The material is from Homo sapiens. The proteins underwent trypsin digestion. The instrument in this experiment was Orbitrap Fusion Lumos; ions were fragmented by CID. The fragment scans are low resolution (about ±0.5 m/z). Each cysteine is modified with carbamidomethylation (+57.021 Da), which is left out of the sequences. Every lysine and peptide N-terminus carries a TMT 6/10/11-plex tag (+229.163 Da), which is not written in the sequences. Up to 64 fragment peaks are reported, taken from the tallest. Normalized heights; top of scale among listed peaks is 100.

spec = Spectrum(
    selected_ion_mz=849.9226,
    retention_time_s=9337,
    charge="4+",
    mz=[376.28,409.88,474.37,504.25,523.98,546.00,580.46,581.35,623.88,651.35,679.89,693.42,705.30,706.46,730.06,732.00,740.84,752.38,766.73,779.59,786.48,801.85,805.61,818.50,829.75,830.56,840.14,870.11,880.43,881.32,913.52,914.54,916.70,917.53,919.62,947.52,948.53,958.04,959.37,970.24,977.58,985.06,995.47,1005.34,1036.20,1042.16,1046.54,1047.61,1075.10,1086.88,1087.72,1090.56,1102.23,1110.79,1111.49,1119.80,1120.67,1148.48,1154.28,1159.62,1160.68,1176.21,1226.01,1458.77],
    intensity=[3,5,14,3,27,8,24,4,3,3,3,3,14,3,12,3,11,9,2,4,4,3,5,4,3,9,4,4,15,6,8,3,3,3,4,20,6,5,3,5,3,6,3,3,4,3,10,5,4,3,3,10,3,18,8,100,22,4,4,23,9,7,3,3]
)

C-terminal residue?
Arginine, written R.

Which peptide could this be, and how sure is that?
{"AFADALEVIPMALSENSGM[Oxidation]NPIQTM[Oxidation]TEVR": "firm"}

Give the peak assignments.
474.37: b7++, 504.25: y4, 523.98: b8++, 580.46: b9++, 651.35: y5, 705.30: b5, 706.46: b5 isotope, 730.06: b12++, 752.38: y6, 805.61: y14++, 818.50: b6, 870.11: y15++, 880.43: y7, 881.32: y7 isotope, 913.52: y16++, 947.52: b7, 948.53: b7 isotope, 1046.54: b8, 1047.61: b8 isotope, 1090.56: y9, 1110.79: y20-H2O++, 1119.80: y20++, 1159.62: b9, 1160.68: b9 isotope, 1176.21: y21++, 1458.77: b12

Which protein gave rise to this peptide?
T-complex protein 1 subunit epsilon (CCT5, P48643), residues 450 to 478.

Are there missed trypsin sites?
Count: 0.

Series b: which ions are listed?
b5, b6, b7, b8, b9 and b12.

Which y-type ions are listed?
y4, y5, y6, y7, y9, y14, y15, y16, y20 and y21.